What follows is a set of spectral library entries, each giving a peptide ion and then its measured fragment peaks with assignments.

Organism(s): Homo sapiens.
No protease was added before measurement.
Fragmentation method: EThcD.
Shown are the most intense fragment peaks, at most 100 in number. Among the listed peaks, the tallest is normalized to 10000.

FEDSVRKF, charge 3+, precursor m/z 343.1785
* [120.081] 1819 = imm F
* [135.250] 196
* [137.671] 199
* [143.118] 1682
* [144.432] 209
* [145.098] 427
* [146.549] 695
* [146.564] 471
* [154.946] 207
* [158.697] 212
* [159.112] 320
* [173.093] 1580
* [178.265] 1130
* [230.114] 10000
* [230.134] 257
* [233.166] 501
* [236.851] 369
* [240.393] 389
* [249.124] 1334 = a2
* [276.108] 383
* [277.118] 1925 = b2
* [280.010] 399
* [280.146] 825
* [315.203] 3232
* [321.034] 441
* [325.208] 492
* [334.214] 676
* [335.278] 429
* [337.830] 388
* [356.229] 450
* [361.028] 1930
* [362.023] 424
* [368.203] 413 = z6^2
* [376.209] 694 = y6^2
* [393.240] 447
* [397.899] 436
* [409.172] 826 = c3
* [431.723] 659 = b7^2
* [432.229] 801
* [440.235] 1619 = c7^2
* [440.734] 2256 = y7^2
* [455.741] 741
* [467.250] 392
* [468.738] 443
* [470.246] 523
* [476.752] 839
* [478.301] 451
* [483.760] 411
* [484.275] 512
* [484.760] 599
* [524.923] 499
* [530.305] 665
* [547.665] 399
* [570.369] 438
* [578.227] 364
* [595.275] 936 = c5
* [598.332] 388
* [620.363] 1069 = z5
* [632.349] 383
* [670.421] 545
* [685.362] 477
* [686.382] 540
* [687.777] 417
* [691.399] 542
* [700.411] 382
* [721.716] 457
* [735.400] 651 = z6
* [736.393] 681
* [751.368] 1692 = c6
* [752.384] 635
* [762.905] 432
* [797.491] 466
* [799.457] 624
* [836.454] 448
* [848.005] 412
* [863.448] 385
* [865.453] 425
* [879.461] 601 = c7
* [925.642] 356
* [969.513] 1354
Match probability: 99%

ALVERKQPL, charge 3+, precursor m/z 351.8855
* [118.086] 883
* [123.233] 356
* [128.809] 437
* [129.102] 826
* [134.560] 403
* [146.558] 1481
* [152.070] 458
* [157.133] 2079 = a2
* [165.082] 432
* [178.252] 1754
* [178.271] 2037
* [185.128] 1227 = b2
* [201.123] 1283
* [210.100] 887
* [229.157] 1130 = y2
* [233.113] 1158
* [238.312] 768
* [244.093] 916
* [252.183] 553
* [284.198] 1324 = b3
* [288.192] 814
* [292.664] 772
* [302.660] 742
* [303.611] 842
* [313.256] 928
* [323.245] 804
* [329.183] 1295
* [333.834] 784
* [341.197] 1129 = z3
* [341.257] 1854
* [375.211] 852
* [413.243] 1792 = b4
* [422.243] 888
* [424.284] 817
* [435.262] 3938 = y7^2
* [452.291] 1004
* [458.280] 842
* [461.799] 990
* [462.271] 1895
* [469.309] 1443
* [470.296] 2769 = c8^2
* [471.293] 981
* [478.377] 876
* [479.230] 1104
* [485.809] 1245
* [486.340] 10000
* [490.288] 898
* [491.284] 1362
* [491.790] 1432
* [492.303] 1086
* [497.790] 1145
* [571.212] 813
* [584.337] 4675
* [586.369] 3638 = c5
* [601.368] 3896
* [625.393] 5474 = z5
* [641.401] 1365 = y5
* [676.092] 839
* [680.432] 1427
* [681.448] 1265
* [685.399] 4346
* [701.420] 2739
* [702.423] 2983
* [702.892] 1009
* [703.416] 933
* [714.460] 8672 = c6
* [754.437] 2664 = z6
* [769.409] 1166
* [828.477] 814
* [853.493] 855 = z7
* [879.492] 853
* [897.516] 1299
* [940.566] 942
* [964.589] 795 = y8-H2O
* [967.577] 955
* [980.579] 856
* [980.812] 809
* [995.598] 1798
Match probability: 99%

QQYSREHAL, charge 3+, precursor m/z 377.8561
* [123.054] 472
* [125.840] 387
* [129.065] 534
* [132.101] 662 = y1
* [136.075] 528 = imm Y
* [166.096] 715
* [178.255] 1030
* [181.096] 389
* [193.083] 1197
* [194.092] 521
* [240.097] 1446 = b2-NH3
* [256.141] 587
* [257.123] 951 = b2
* [281.123] 1243
* [289.163] 1831
* [356.690] 642 = y6^2
* [356.851] 446
* [366.505] 791
* [371.853] 2530 = parent-H2O^3
* [380.204] 515
* [387.683] 708 = b6-H2O^2
* [388.229] 1158
* [394.209] 2355
* [403.158] 483 = b3-NH3
* [411.221] 548
* [419.203] 1623
* [420.193] 992 = b3
* [436.214] 799
* [437.212] 811 = c3
* [438.221] 1352 = y7^2
* [444.727] 1128
* [445.219] 490
* [453.222] 439 = z4
* [456.212] 572 = b7-H2O^2
* [456.708] 793 = b7-NH3^2
* [464.724] 486
* [465.218] 1540 = b7^2
* [470.238] 1221
* [473.729] 4452 = c7^2
* [486.739] 491
* [491.731] 554 = b8-H2O^2
* [492.220] 548 = b8-NH3^2
* [500.238] 1852
* [501.234] 931
* [506.235] 416
* [507.225] 515 = b4
* [508.261] 458
* [508.754] 5018
* [509.251] 5518 = c8^2
* [515.747] 412
* [521.773] 837
* [522.261] 613
* [522.753] 530
* [524.246] 2379 = c4
* [525.291] 3147
* [528.763] 638
* [529.257] 10000
* [535.273] 924
* [535.786] 671
* [536.269] 1362
* [607.294] 1212
* [609.323] 2567 = z5
* [625.336] 430 = y5
* [662.348] 5054
* [680.349] 3228 = c5
* [696.355] 4323 = z6
* [712.372] 1208 = y6
* [744.356] 1096
* [754.405] 747
* [774.365] 421 = b6-H2O
* [802.364] 505
* [809.391] 9599 = c6
* [809.566] 480
* [843.427] 2443
* [845.424] 514
* [859.417] 2021 = z7
* [865.538] 450
* [873.423] 473
* [876.432] 475
* [888.444] 841
* [889.435] 532
* [903.444] 492
* [930.439] 1564
* [946.447] 739 = c7
* [947.455] 859 = c7 iso1
* [948.443] 564
* [973.496] 866
* [987.472] 2722 = z8
* [1000.506] 1296
* [1001.493] 1303
* [1016.500] 576
* [1017.503] 3096 = c8
* [1019.494] 1168
* [1044.512] 390
* [1050.523] 585
* [1060.524] 472
* [1062.554] 405
* [1071.576] 710
* [1072.569] 1174
* [1073.511] 1411
Match probability: 99%